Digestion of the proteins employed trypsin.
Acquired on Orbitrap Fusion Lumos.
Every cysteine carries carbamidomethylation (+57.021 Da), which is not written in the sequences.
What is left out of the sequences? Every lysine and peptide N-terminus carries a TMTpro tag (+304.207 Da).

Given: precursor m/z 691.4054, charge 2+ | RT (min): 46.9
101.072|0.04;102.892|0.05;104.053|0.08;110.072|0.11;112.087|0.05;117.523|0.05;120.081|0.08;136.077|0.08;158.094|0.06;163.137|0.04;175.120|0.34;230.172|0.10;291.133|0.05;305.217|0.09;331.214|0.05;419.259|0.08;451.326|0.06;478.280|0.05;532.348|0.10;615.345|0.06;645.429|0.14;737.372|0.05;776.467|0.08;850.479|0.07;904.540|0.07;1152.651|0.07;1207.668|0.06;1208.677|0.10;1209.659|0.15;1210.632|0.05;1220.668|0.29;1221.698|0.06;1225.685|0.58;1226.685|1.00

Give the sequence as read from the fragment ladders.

A precursor at m/z 691.4054 with charge 2+ means a neutral mass of 1380.796 Da.

Stepping through the y ions from the C-terminus, beginning from water plus a proton (19.018):
y1 175.120: +156.102 = R
y(n) 331.214: +156.094 = tentatively R, or G + V, order unknown
y(n) 478.280: +147.066 = F
y(n) 737.372: +259.092 = tentatively C(+57.02) + V, or M + Q, order unknown
What is left from the last y ion to MH+: 644.43 = a stretch that the mass alone does not identify

b ladder, starting at 1.007 for a proton, read from the N-terminus:
b1 419.259: +418.252 = N with the terminal +304.21
b2 532.348: +113.089 = L/I
b3 645.429: +113.081 = L/I
b4 776.467: +131.038 = M
b5 904.540: +128.073 = Q

Putting the steps together: NLLMQF(156.094 Da)R. This is not a full sequence. Mass does not tell L from I, so L stands for either.

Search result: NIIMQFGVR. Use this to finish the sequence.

GV weighs 156.090, for the gap of 156.094.
The peptide's calculated mass is 1380.787 Da.

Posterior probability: 99%
Annotated peaks:
y1	175.120
y3	331.214
y4	478.280
y6	737.372
b1	419.259
b2	532.348
b3	645.429
b4	776.467
b5	904.540
b8	1207.668
y1-NH3	158.094
Imm-Q	101.072
Imm-M	104.053
Imm-R-NH3	112.087
Imm-F	120.081
cleaved tag	305.217